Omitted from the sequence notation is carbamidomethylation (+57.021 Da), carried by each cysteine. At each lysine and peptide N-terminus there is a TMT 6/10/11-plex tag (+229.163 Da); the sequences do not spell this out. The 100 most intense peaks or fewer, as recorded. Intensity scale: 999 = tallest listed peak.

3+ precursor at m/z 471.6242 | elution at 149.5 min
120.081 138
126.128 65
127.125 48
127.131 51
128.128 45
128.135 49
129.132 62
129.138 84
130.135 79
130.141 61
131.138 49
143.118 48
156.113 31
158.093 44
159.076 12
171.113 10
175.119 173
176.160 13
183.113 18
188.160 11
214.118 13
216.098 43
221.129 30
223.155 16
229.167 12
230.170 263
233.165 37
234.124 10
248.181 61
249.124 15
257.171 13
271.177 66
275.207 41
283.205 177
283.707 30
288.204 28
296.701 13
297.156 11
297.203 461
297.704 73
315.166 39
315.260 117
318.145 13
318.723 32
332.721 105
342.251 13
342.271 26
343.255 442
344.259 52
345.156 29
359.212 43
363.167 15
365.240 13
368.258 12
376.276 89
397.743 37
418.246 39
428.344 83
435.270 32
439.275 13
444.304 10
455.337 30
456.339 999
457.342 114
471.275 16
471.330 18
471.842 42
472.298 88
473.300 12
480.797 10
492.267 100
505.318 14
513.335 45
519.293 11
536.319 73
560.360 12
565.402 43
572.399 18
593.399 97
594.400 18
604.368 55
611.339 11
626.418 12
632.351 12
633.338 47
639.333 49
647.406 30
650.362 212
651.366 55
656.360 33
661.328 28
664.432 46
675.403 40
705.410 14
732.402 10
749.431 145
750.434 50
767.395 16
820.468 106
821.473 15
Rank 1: LLHAVNTFLR, very high
PTMs: only the fixed ones; Precursor error: +0.4 ppm
Peak labels: 120.081 is Imm-F, 126.128 is tag reporter, 127.125 is tag reporter, 127.131 is tag reporter, 128.128 is tag reporter, 128.135 is tag reporter, 129.132 is tag reporter, 129.138 is tag reporter, 130.135 is tag reporter, 130.141 is tag reporter, 131.138 is tag reporter, 143.118 is AV-CO internal, 158.093 is y1-NH3, 171.113 is AV internal, 175.119 is y1, 214.118 is VN internal, 216.098 is NT internal, 221.129 is TF-CO internal, 230.170 is tag ion, 249.124 is TF internal, 271.177 is y2-NH3, 288.204 is y2, 297.156 is VNT-H2O internal, 297.203 is b3++, 297.704 is b3++ isotope, 315.166 is VNT internal, 315.260 is a1, 332.721 is b4++, 343.255 is b1, 344.259 is b1 isotope, 345.156 is NTF-H2O internal, 363.167 is NTF internal, 418.246 is y3-NH3, 428.344 is a2, 435.270 is y3, 439.275 is b6++, 456.339 is b2, 457.342 is b2 isotope, 480.797 is b7-H2O++, 519.293 is y4-NH3, 536.319 is y4, 565.402 is a3, 593.399 is b3, 594.400 is b3 isotope, 632.351 is y5-H2O, 633.338 is y5-NH3, 650.362 is y5, 651.366 is y5 isotope, 664.432 is b4, 732.402 is y6-NH3, 749.431 is y6, 750.434 is y6 isotope, 820.468 is y7, 821.473 is y7 isotope

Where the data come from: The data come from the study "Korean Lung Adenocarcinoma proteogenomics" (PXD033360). Sample source (organism): Homo sapiens. Sample conditions: material: lung tissue; clinical group: never-smoker lung adenocarcinoma without EGFR or ALK alteration; extract: tryptic peptides, high-pH reversed-phase fraction, global proteome; fraction: 9. Protease: trypsin. Recorded with HCD fragmentation (instrument: Q Exactive).